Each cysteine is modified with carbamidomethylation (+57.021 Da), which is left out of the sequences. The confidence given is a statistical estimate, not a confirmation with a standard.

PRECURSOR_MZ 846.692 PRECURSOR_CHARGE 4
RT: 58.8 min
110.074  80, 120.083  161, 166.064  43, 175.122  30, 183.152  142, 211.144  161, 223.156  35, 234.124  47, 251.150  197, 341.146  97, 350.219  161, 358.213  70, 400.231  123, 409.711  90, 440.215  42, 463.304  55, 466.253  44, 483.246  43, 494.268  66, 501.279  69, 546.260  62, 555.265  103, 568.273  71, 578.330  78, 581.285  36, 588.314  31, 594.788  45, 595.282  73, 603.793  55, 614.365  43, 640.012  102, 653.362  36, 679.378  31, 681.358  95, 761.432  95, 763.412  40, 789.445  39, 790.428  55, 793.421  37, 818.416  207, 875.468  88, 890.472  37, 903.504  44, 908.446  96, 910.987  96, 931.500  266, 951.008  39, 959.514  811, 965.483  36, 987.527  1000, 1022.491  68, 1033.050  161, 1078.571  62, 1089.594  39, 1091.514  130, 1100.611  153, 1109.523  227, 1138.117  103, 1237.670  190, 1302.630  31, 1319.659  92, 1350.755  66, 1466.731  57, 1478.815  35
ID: IHVLDTNDNSPLFPAGDVQLHIPEFLTPGAR (confidence 99%)
Mods: none
Theoretical neutral mass: 3382.7310 Da
Share of listed intensity explained: 84%
Bond coverage: 26 of 30
Protein's organism: Homo sapiens
Measured neutral mass: 3382.739 Da
Order not fixed by the main ion series: G16-D17, P28-R31
Ion assignments: 110.07 -> Imm-H | 120.08 -> Imm-F | 211.14 -> PL internal | 223.16 -> a2 | 251.15 -> b2 | 341.15 -> PAGD internal | 350.22 -> b3 | 358.21 -> PLF internal | 400.23 -> y4 | 440.22 -> PAGDV internal | 463.30 -> b4 | 494.27 -> y9(2+) | 501.28 -> y5 | 546.26 -> b10-H2O(2+) | 555.27 -> b10(2+) | 568.27 -> PAGDVQ internal | 578.33 -> b5 | 594.79 -> b11-H2O(2+) | 595.28 -> b11-NH3(2+) | 603.79 -> b11(2+) | 614.37 -> y6 | 640.01 -> y18(3+) | 679.38 -> b6 | 761.43 -> y7 | 789.45 -> y14(2+) | 793.42 -> b7 | 818.42 -> y30(4+) | 875.47 -> y16(2+) | 890.47 -> y8 | 908.45 -> b8 | 910.99 -> y17(2+) | 951.01 -> y18-NH3(2+) | 959.51 -> y18(2+) | 987.53 -> y9 | 1022.49 -> b9 | 1033.05 -> y19(2+) | 1089.59 -> y20(2+) | 1091.51 -> b10-H2O | 1100.61 -> y10 | 1109.52 -> b10 | 1138.12 -> y21(2+) | 1237.67 -> y11 | 1302.63 -> b12-NH3 | 1319.66 -> b12 | 1350.76 -> y12 | 1466.73 -> b13 | 1478.82 -> y13

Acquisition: The sample under study is from Homo sapiens. enzyme=trypsin. Fragmentation | HCD.